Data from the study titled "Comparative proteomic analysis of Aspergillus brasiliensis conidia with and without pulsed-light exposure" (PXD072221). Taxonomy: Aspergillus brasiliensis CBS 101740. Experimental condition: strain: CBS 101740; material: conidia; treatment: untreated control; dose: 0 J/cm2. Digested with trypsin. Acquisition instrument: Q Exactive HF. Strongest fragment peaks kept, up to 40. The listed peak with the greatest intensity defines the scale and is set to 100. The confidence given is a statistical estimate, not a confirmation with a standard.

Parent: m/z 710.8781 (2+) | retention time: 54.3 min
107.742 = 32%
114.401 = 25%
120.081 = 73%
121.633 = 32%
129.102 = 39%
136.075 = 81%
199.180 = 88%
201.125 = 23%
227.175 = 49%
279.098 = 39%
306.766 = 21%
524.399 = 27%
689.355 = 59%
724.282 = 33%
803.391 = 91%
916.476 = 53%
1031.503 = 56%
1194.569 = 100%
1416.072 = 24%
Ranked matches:
  LLYDLNGSIQER | 0.90
Modifications: none | Mass error: +4.1 ppm | Explained intensity: 61% | Backbone bonds with an ion: 5 of 11 | Protein's organism: Aspergillus brasiliensis | Order not fixed by the main ion series: G7-R12
Fragment assignments:
689.355  y6
803.391  y7
916.476  y8
1031.503  y9
1194.569  y10
227.175  b2
199.180  a2
136.075  Imm-Y